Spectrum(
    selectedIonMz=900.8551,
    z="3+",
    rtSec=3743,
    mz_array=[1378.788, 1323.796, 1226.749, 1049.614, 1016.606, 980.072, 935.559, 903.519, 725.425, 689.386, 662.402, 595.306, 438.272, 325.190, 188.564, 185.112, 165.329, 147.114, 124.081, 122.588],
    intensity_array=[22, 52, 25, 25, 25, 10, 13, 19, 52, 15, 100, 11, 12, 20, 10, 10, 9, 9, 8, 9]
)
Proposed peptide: KLDSPLAPININTPPIITISTVASPK
Probability correct: 90%
Other contenders: none in contention
Formula: C123H210N30O37
Protein: AT-rich interactive domain-containing protein 4A isoform X2 (LOC113504862, A0A7E5WQX1)
Residues: 1116-1141
Species: Trichoplusia ni
Neutral mass: 2699.543 Da
Residues whose order the peaks leave open: K1-A7, P8-I9, I11-T13, P15-I16, T18-I19, S20-S24
Ions assigned: y1 +K 147.114 | y2++ +P 122.588 | y7 689.386 | y9 +TI 903.519 | y10 +I 1016.606 | y12 +PI 1226.749 | y13 +P 1323.796 | y13++ 662.402 | b7 725.425 | b9 +PI 935.559 | b10 +N 1049.614 | y19-NH3++ 980.072 | internal PIN 325.190 | internal PINI 438.272

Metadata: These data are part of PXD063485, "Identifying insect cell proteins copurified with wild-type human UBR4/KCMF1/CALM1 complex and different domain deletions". Source species: Trichoplusia ni. Conditions of this sample: strain: High Five cells; material: purified recombinant human UBR4/KCMF1/CALM1 complex with copurified insect proteins; extract: HisTrap affinity and size-exclusion purification. The peptides come from proteins digested with trypsin. The measurements used Orbitrap Exploris 480 as the mass spectrometer and HCD for fragmentation.